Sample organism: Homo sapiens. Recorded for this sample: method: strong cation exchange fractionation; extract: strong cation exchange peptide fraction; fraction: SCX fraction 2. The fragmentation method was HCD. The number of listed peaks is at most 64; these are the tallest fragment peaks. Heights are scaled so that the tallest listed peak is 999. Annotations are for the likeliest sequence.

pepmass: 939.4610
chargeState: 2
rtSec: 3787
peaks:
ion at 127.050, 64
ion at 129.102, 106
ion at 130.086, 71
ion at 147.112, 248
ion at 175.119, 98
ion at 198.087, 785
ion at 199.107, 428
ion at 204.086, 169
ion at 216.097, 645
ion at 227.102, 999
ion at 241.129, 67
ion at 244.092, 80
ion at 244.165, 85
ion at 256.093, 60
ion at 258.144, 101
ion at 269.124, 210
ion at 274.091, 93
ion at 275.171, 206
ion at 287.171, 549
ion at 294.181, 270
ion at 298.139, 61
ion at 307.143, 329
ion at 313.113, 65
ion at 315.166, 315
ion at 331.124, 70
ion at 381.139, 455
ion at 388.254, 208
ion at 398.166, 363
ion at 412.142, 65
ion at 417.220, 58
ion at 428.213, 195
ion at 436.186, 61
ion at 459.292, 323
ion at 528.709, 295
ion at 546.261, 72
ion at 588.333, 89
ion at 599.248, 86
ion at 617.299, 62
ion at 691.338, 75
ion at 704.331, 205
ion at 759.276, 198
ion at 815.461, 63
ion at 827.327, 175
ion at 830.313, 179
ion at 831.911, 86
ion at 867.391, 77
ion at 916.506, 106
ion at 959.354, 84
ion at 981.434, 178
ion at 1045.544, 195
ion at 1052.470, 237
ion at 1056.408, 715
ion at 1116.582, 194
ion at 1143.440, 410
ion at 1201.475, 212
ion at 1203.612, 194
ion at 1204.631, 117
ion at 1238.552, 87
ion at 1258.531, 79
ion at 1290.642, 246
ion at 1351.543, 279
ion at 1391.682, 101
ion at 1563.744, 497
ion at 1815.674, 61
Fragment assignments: 147.112 is y(1), 275.171 is y(2), 388.254 is y(3), 459.292 is y(4), 588.333 is y(5), 815.461 is y(7), 916.506 is y(8), 1045.544 is y(9), 1116.582 is y(10), 1203.612 is y(11), 1290.642 is y(12), 1563.744 is y(15), 831.911 is y(16)++, 216.097 is b(3), 315.166 is b(4), 129.102 is y(1)-H2O, 130.086 is y(1)-NH3, 258.144 is y(2)-NH3, 127.050 is b(2)-H2O, 198.087 is b(3)-H2O, 287.171 is a(4), 428.213 is int NLEA
Sequence: GSAVN[+0.9840]GTSSAETNLEALQK
Assignment confidence: 0.99
Modifications: deamidation on N5; Calculated mass: 1876.9014 Da; Error: +3.2 ppm; Bond coverage: 13 of 18; Protein: Dual specificity mitogen-activated protein kinase kinase 1 (MAP2K1, Q02750)